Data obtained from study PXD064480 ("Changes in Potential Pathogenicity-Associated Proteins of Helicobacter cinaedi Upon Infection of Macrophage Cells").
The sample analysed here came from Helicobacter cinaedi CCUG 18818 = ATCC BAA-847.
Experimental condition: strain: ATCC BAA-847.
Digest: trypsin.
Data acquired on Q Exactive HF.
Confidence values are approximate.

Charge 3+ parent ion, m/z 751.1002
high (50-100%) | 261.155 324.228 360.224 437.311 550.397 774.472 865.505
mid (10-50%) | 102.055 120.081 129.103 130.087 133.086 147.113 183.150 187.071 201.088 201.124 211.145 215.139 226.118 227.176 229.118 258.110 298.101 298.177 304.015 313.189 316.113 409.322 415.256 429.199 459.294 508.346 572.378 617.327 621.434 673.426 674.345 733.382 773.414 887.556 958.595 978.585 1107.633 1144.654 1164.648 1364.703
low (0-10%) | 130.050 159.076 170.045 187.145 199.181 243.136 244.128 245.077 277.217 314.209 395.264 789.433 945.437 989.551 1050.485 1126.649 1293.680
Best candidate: PLLIIAEDIEGEALTTLVVNK - 0.99
Theoretical neutral mass: 2250.2723 Da
Mass error: +2.9 ppm
Cleavages seen: 18 of 20
Protein: Chaperonin GroEL (groEL, A0AAI8QI73)
Protein positions: 245-265
Taxon: Helicobacter cinaedi
Residues the ladder does not order: P1-L2, E7-D8
Peak identities: Imm-E (102.06), y1-18 (129.10), y1-17 (130.09), y1 (147.11), EG-28 internal (159.08), a2 (183.15), EG internal (187.07), LT-28 internal (187.15), LL-28 internal (199.18), AE internal (201.09), DI-28 internal (201.12), b2 (211.15), LT internal (215.14), LL internal (227.18), DI internal (229.12), IE internal (243.14), y2-17 (244.13), ED internal (245.08), GEA internal (258.11), y2 (261.16), AED-18 internal (298.10), VVN internal (313.19), TLV internal (314.21), AED internal (316.11), b3 (324.23), y3 (360.22), TTLV internal (415.26), IAED internal (429.20), b4 (437.31), y4 (459.29), b5 (550.40), y5 (572.38), b6 (621.43), y6 (673.43), y7 (774.47), b8 (865.51), y8 (887.56), y9 (958.60), b9 (978.59), b10 (1107.63), y11-18 (1126.65), y11 (1144.65), b11 (1164.65), b12 (1293.68)